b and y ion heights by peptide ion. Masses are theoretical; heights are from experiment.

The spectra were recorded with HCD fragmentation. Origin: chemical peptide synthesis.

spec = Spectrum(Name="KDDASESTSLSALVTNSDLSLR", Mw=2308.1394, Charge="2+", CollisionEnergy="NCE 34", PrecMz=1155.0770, mz=[175.12, 244.13, 359.16, 375.24, 488.32, 517.23, 646.27, 804.42, 834.35, 905.47, 921.38, 1004.54, 1117.62, 1188.66, 1275.69, 1388.77, 1404.69, 1475.81, 1576.85, 1663.89, 1792.93], i=[57, 19, 27, 14, 65, 15, 17, 26, 19, 63, 19, 56, 49, 57, 100, 27, 16, 39, 19, 34, 23], ion=["y1", "b2", "b3", "y3", "y4", "b5", "b6", "y7", "b8", "y8", "b9", "y9", "y10", "y11", "y12", "y13", "b14", "y14", "y15", "y16", "y17"])

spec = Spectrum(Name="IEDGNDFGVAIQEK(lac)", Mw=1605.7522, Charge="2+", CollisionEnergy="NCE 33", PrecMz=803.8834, mz=[243.13, 348.18, 358.16, 476.24, 589.32, 644.25, 660.36, 759.42, 816.45, 963.51, 1078.54, 1192.58, 1249.61, 1364.63], i=[61, 40, 14, 53, 40, 12, 100, 17, 89, 61, 28, 9, 21, 39], ion=["b2", "y2", "b3", "y3", "y4", "b6", "y5", "y6", "y7", "y8", "y9", "y10", "y11", "y12"])

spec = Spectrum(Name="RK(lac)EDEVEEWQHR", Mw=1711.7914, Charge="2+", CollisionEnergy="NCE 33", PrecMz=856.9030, mz=[175.12, 312.18, 440.24, 486.27, 601.29, 626.32, 730.34, 755.36, 769.85, 778.85, 829.41, 884.40, 958.45, 983.47, 1087.49, 1112.51, 1227.54, 1273.57, 1356.58, 1401.63, 1538.69, 1556.70], i=[100, 17, 8, 13, 87, 48, 16, 25, 10, 18, 12, 9, 30, 21, 51, 72, 20, 19, 21, 41, 39, 25], ion=["y1", "y2", "y3", "b3", "b4", "y4", "b5", "y5", "b11++", "y11++", "b6", "y6", "b7", "y7", "b8", "y8", "y9", "b9", "y10", "b10", "b11", "y11"])

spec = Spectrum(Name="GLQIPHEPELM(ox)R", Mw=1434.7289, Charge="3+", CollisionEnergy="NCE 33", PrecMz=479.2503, mz=[171.11, 175.12, 299.17, 322.15, 331.17, 435.24, 464.22, 512.75, 564.28, 569.29, 633.32, 661.33, 790.38, 927.44, 1024.49], i=[38, 40, 27, 4, 5, 9, 52, 71, 10, 3, 3, 100, 44, 12, 33], ion=["b2", "y1", "b3", "y2", "y5++", "y3", "y7++", "y8++", "y4", "y9++", "y10++", "y5", "y6", "y7", "y8"])

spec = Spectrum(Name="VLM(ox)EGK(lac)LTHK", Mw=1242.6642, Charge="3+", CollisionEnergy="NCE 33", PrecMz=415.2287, mz=[147.11, 213.16, 284.17, 360.20, 385.22, 489.24, 498.30, 516.26, 572.81, 698.42, 755.44, 884.48], i=[63, 28, 75, 8, 93, 4, 53, 35, 9, 17, 100, 85], ion=["y1", "b2", "y2", "b3", "y3", "b4", "y4", "y8++", "y9++", "y5", "y6", "y7"])

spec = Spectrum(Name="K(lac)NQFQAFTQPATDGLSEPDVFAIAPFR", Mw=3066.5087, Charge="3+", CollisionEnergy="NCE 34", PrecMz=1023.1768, mz=[175.12, 315.17, 395.20, 419.24, 443.22, 490.28, 590.29, 603.36, 674.40, 718.35, 789.39, 821.47, 920.54, 936.46, 951.98, 1035.56, 1132.61, 1165.56, 1261.66, 1348.69, 1461.77, 1518.80], i=[19, 18, 5, 29, 18, 52, 13, 8, 20, 11, 10, 22, 22, 6, 5, 5, 100, 10, 20, 54, 6, 15], ion=["y1", "b2", "b6++", "y3", "b3", "y4", "b4", "y5", "y6", "b5", "b6", "y7", "y8", "b7", "y18++", "y9", "y10", "b9", "y11", "y12", "y13", "y14"])

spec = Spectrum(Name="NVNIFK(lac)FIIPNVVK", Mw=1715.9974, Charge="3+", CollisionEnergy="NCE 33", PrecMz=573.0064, mz=[147.11, 173.13, 214.12, 246.18, 278.68, 328.16, 335.22, 345.25, 394.72, 441.25, 459.29, 556.35, 565.35, 588.31, 669.43, 782.51, 788.43, 929.58, 935.50, 1048.58, 1129.70, 1276.77], i=[4, 4, 21, 6, 4, 20, 1, 7, 4, 20, 5, 100, 1, 12, 40, 21, 13, 23, 7, 1, 3, 2], ion=["y1", "y3++", "b2", "y2", "y5++", "b3", "y6++", "y3", "b6++", "b4", "y4", "y5", "y9++", "b5", "y6", "y7", "b6", "y8", "b7", "b8", "y9", "y10"])

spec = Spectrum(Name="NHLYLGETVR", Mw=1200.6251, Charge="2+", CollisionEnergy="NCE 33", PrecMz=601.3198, mz=[175.12, 252.11, 274.19, 365.19, 375.24, 414.21, 504.28, 514.26, 528.26, 544.30, 561.30, 641.34, 674.38, 837.45, 950.53], i=[19, 78, 1, 35, 7, 2, 2, 1, 7, 10, 27, 2, 30, 100, 77], ion=["y1", "b2", "y2", "b3", "y3", "b7++", "y4", "b9++", "b4", "y9++", "y5", "b5", "y6", "y7", "y8"])

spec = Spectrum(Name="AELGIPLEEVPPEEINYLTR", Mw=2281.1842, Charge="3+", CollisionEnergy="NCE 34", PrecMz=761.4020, mz=[175.12, 201.09, 276.17, 314.17, 371.19, 484.28, 552.31, 567.79, 616.32, 666.36, 779.44, 908.48, 952.50, 1037.53, 1134.58, 1231.63], i=[56, 19, 6, 7, 20, 8, 5, 29, 87, 9, 11, 24, 5, 7, 58, 100], ion=["y1", "b2", "y2", "b3", "b4", "b5", "y4", "y9++", "y10++", "y5", "y6", "y7", "b9", "y8", "y9", "y10"])

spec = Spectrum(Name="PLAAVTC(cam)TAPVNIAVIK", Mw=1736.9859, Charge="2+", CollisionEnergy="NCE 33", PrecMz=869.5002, mz=[147.11, 211.14, 260.20, 282.18, 353.22, 359.27, 430.30, 452.29, 543.39, 553.33, 657.43, 853.55, 885.45, 924.59, 1025.64, 1185.67, 1195.61, 1286.71, 1385.78, 1456.82, 1527.86], i=[15, 48, 13, 83, 100, 7, 15, 25, 7, 7, 13, 50, 12, 18, 24, 20, 15, 58, 21, 16, 9], ion=["y1", "b2", "y2", "b3", "b4", "y3", "y4", "b5", "y5", "b6", "y6", "y8", "b9", "y9", "y10", "y11", "b12", "y12", "y13", "y14", "y15"])

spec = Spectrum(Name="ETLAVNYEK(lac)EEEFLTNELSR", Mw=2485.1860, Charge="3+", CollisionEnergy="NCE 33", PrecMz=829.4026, mz=[175.12, 231.10, 262.15, 344.18, 375.24, 415.22, 504.28, 514.29, 618.32, 628.33, 719.37, 791.39, 832.45, 979.52, 1108.56, 1120.55, 1237.61, 1366.65, 1566.76, 1695.81], i=[22, 11, 23, 10, 19, 17, 13, 9, 40, 3, 100, 5, 56, 50, 21, 4, 24, 15, 7, 3], ion=["y1", "b2", "y2", "b3", "y3", "b4", "y4", "b5", "y5", "b6", "y6", "b7", "y7", "y8", "y9", "b9", "y10", "y11", "y12", "y13"])

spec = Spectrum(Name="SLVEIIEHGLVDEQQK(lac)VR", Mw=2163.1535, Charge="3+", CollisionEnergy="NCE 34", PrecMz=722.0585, mz=[175.12, 201.12, 274.19, 300.19, 429.23, 474.30, 542.32, 602.36, 690.87, 730.42, 755.39, 811.93, 859.46, 868.47, 932.99, 974.49, 978.53, 982.53, 1073.56, 1091.61, 1186.64, 1190.68, 1243.66, 1380.72, 1509.77, 1622.85], i=[44, 100, 13, 14, 9, 20, 4, 25, 23, 33, 10, 17, 53, 19, 26, 50, 13, 33, 36, 15, 16, 5, 56, 19, 11, 4], ion=["y1", "b2", "y2", "b3", "b4", "y3", "b5", "y4", "y11++", "y5", "y12++", "y13++", "y6", "y14++", "y15++", "y7", "b9", "y16++", "y8", "b10", "y9", "b11", "y10", "y11", "y12", "y13"])

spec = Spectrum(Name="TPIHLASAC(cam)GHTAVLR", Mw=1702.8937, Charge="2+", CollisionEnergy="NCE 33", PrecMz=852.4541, mz=[175.12, 199.11, 288.20, 312.19, 449.25, 562.33, 628.33, 633.37, 696.42, 696.86, 753.44, 801.93, 913.47, 984.50, 1071.54, 1142.57, 1255.66, 1392.72, 1505.80], i=[31, 8, 100, 4, 23, 16, 6, 7, 4, 39, 4, 5, 18, 19, 36, 91, 52, 23, 5], ion=["y1", "b2", "y2", "b3", "b4", "b5", "y12++", "b6", "y6", "y13++", "y7", "y15++", "y8", "y9", "y10", "y11", "y12", "y13", "y14"])

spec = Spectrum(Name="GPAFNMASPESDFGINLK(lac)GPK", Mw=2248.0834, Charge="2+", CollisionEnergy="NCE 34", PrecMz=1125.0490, mz=[147.11, 155.08, 226.12, 244.17, 301.19, 373.19, 501.30, 614.39, 618.27, 728.43, 776.34, 841.51, 898.54, 1045.60, 1160.63, 1376.71, 1473.76, 1560.79, 1631.83, 1762.87], i=[22, 49, 72, 25, 67, 13, 65, 23, 8, 52, 8, 18, 30, 34, 16, 12, 100, 47, 31, 11], ion=["y1", "b2", "b3", "y2", "y3", "b4", "y4", "y5", "b6", "y6", "b8", "y7", "y8", "y9", "y10", "y12", "y13", "y14", "y15", "y16"])